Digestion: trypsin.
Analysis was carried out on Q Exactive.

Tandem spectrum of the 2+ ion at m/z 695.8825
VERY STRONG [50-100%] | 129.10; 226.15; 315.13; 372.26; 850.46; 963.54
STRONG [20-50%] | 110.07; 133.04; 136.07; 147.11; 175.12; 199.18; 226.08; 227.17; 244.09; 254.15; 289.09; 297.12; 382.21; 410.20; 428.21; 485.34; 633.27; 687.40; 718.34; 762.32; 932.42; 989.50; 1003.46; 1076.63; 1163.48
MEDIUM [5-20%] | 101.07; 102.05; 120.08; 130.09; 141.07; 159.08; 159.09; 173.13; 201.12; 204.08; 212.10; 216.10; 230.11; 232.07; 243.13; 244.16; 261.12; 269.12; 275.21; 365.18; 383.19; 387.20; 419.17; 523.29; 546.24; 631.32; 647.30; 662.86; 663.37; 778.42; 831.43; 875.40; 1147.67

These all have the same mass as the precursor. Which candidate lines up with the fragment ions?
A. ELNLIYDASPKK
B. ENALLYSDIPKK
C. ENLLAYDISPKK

The answer is B. The number of matched b and y ions is 4 for A, 12 for B and 7 for C.

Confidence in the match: 99%
Peak identities:
a1	102.05
y1-H2O	129.10
y1-NH3	130.09
imm(Y)	136.07
y1	147.11
a2	216.10
b2-H2O	226.08
internal-PK	226.15
b2	244.09
y2	275.21
b3-H2O	297.12
b3	315.13
y3	372.26
b4-H2O	410.20
b4	428.21
y4	485.34
b5-H2O	523.29
y6	687.40
y7	850.46
y8	963.54
y9	1076.63
y10	1147.67
Apparently also in the isolation window: LLC[+57.0215]AGLESPNC[+57.0215]R (2+), giving y1 175.12, b2 227.17, b3 387.20, y4 546.24, y5 633.27, y6 762.32, y7 875.40, y8 932.42, y9 1003.46, y10 1163.48